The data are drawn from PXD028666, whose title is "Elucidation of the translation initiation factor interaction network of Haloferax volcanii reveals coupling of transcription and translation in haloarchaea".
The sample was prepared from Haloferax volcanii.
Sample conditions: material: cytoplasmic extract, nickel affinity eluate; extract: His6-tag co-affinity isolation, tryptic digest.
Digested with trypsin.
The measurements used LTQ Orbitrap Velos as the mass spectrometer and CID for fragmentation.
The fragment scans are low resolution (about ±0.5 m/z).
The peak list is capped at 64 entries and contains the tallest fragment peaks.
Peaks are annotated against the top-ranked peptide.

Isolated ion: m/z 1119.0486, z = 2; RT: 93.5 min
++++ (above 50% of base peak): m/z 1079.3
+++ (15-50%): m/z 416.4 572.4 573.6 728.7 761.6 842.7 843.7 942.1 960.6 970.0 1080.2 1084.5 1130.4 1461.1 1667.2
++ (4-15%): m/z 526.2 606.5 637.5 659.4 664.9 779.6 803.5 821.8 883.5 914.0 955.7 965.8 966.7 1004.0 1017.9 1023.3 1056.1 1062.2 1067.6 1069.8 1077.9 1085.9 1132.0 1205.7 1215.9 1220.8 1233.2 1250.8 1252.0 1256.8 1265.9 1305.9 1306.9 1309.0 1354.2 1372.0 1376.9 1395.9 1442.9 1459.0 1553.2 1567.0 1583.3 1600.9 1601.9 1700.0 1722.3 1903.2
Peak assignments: 416.4: y3 +IQR; 572.4: y5 +GV; 728.7: y7 +GV; 842.7: y8 +N; 955.7: y9 +L; 1084.5: y10 +E; 1256.8: y12 +GD; 1372.0: y13 +D; 1459.0: y14 +S; 1600.9: y16 +AA; 637.5: b5; 779.6: b7 +AA; 1395.9: b13; 1567.0: b15 +NG; 1067.6: y10-NH3; 761.6: b7-H2O; 1601.9: y16 isotope
Possible identities:
1. TLYMQAASDGDELNGVGVIQR (confidence 99%)
Chemical formula: C94H153N27O34S
Matched intensity: 28%
Bonds covered: 11 of 20
Order taken from the database: T1-Q5, G10-D11, G17-V18, I19-R21